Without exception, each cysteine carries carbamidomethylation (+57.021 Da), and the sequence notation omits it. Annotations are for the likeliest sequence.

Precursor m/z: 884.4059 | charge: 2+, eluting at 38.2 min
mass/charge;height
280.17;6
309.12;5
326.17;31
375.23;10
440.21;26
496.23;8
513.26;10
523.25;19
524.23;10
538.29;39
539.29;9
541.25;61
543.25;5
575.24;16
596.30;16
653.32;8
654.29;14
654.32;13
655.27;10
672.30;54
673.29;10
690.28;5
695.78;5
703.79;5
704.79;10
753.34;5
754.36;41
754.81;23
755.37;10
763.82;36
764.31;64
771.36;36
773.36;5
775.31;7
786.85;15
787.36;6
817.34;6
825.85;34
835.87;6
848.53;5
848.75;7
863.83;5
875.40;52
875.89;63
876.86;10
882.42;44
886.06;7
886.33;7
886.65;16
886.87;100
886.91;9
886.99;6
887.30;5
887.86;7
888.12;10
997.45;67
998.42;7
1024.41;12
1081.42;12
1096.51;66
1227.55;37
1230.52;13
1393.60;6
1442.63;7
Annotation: 326.17: b3+, 375.23: y3+, 440.21: b4+, 513.26: a5+, 523.25: b5-H2O+, 524.23: b5-NH3+, 538.29: y4+, 541.25: b5+, 653.32: y5+, 654.29: b6-H2O+, 655.27: b6-NH3+, 672.30: b6+, 753.34: b7-H2O+, 754.36: y6+, 771.36: b7+, 835.87: y14++, 875.40: precursor-H2O++, 875.89: precursor-NH3++, 882.42: y7+, 997.45: y8+, 1096.51: y9+, 1227.55: y10+, 1230.52: b11+, 1393.60: b12+, 1442.63: y12+
Ranked matches:
1. PVENTMVDQTDYSIR (0.99)
Mods: none
Molecular formula: C74H118N20O28S
Precursor error: -9.8 ppm
Intensity explained: 57%
Bonds covered: 11 of 14
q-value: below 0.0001
Order not fixed by the main ion series: V2-E3, S13-R15

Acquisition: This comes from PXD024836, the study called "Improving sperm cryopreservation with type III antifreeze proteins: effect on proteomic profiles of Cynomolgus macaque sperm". Sample details: organism: Macaca fascicularis; material: sperm. Peptides were produced with trypsin as the protease. Acquired on timsTOF Pro.